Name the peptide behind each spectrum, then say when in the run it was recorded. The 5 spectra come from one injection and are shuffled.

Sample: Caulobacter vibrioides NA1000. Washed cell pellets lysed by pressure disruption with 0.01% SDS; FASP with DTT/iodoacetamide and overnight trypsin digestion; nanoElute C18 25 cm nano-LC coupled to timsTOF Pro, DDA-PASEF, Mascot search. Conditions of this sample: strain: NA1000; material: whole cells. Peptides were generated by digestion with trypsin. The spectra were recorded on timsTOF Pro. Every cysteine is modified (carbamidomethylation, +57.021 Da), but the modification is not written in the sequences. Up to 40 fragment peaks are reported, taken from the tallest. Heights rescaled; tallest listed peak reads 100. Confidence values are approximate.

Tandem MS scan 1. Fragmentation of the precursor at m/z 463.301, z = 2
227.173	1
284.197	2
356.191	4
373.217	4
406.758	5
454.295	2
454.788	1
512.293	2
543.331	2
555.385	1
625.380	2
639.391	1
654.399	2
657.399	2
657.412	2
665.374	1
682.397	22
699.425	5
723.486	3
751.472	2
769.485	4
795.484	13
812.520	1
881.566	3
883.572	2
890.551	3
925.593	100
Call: ILGLRPTR (very strong)
Assigned peaks: 227.173 b2, 284.197 b3, 356.191 y3-NH3, 373.217 y3, 406.758 y7++, 454.295 precursor-H2O++, 454.788 precursor-NH3++, 512.293 y4-NH3, 625.380 y5-NH3, 682.397 y6-NH3, 699.425 y6, 723.486 a7, 751.472 b7, 795.484 y7-NH3, 812.520 y7, 925.593 precursor
Elution time: 24.9 minutes

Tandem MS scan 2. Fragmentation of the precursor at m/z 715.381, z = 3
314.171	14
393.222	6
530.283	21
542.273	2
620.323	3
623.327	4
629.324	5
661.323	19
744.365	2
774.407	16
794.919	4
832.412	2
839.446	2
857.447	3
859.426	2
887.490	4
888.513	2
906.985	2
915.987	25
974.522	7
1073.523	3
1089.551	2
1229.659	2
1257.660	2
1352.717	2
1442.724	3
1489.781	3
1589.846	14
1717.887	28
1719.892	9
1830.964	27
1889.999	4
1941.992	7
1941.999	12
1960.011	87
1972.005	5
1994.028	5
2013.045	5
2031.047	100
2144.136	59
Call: IAEIEVRPFDSLLMHFAR (very strong)
Assigned peaks: 314.171 b3, 393.222 y3, 530.283 y4, 620.323 b11-H2O++, 629.324 b11++, 661.323 y5, 774.407 y6, 794.919 y13++, 887.490 y7, 906.985 y15-H2O++, 915.987 y15++, 974.522 y8, 1089.551 y9, 1352.717 b12-H2O, 1489.781 y12, 1717.887 y14, 1830.964 y15, 1941.999 y16-H2O, 1960.011 y16, 2013.045 y17-H2O, 2031.047 y17, 2144.136 precursor
Elution time: 45.6 minutes

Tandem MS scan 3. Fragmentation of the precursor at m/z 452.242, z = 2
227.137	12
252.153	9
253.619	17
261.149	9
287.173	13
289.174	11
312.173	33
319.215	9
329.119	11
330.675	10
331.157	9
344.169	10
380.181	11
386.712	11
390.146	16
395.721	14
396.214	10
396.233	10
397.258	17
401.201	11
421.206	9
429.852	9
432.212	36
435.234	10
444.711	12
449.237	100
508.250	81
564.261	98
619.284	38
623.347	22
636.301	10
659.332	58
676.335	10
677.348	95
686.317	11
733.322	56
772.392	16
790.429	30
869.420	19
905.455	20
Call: [Acetyl]-ALLDHHR (very strong)
Assigned peaks: 227.137 b2, 312.173 y2, 386.712 y6-H2O++, 395.721 y6++, 432.212 y3-NH3, 449.237 y3, 564.261 y4, 659.332 y5-H2O, 677.348 y5, 790.429 y6
Elution time: 21.3 minutes

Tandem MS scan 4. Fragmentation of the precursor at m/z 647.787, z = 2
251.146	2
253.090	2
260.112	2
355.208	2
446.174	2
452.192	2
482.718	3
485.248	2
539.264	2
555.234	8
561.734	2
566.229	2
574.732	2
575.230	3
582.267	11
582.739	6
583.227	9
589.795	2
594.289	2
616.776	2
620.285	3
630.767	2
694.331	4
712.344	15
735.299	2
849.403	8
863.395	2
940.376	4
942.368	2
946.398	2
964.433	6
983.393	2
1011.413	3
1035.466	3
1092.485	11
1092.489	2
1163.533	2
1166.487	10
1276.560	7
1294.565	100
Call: MAGADHPMEAHK (very strong)
Assigned peaks: 355.208 y3, 446.174 b5, 482.718 y8++, 555.234 a6, 574.732 b11++, 575.230 b11++ isotope, 582.267 y11++, 583.227 b6, 694.331 y6-H2O, 712.344 y6, 849.403 y7, 940.376 b9, 964.433 y8, 1011.413 b10, 1035.466 y9, 1092.489 y10, 1163.533 y11, 1294.565 precursor
Elution time: 13.0 minutes

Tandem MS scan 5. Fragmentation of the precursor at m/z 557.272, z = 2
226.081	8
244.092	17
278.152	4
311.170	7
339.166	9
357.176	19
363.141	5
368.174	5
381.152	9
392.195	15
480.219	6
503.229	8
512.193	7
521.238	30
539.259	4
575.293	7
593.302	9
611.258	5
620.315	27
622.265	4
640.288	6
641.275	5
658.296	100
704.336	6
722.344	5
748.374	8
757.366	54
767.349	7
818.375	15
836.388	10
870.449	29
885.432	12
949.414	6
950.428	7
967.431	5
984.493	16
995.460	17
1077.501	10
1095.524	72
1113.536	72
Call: ENLVHENMK (very strong)
Assigned peaks: 226.081 b2-H2O, 244.092 b2, 278.152 y2, 339.166 b3-H2O, 357.176 b3, 363.141 internal HEN-H2O, 381.152 internal HEN, 392.195 y3, 480.219 internal VHEN, 503.229 y4-H2O, 512.193 internal HENM, 521.238 y4, 575.293 b5-H2O, 593.302 b5, 640.288 y5-H2O, 641.275 y5-NH3, 658.296 y5, 704.336 b6-H2O, 722.344 b6, 757.366 y6, 818.375 b7-H2O, 836.388 b7, 870.449 y7, 949.414 b8-H2O, 967.431 b8, 984.493 y8, 1113.536 precursor
Elution time: 17.6 minutes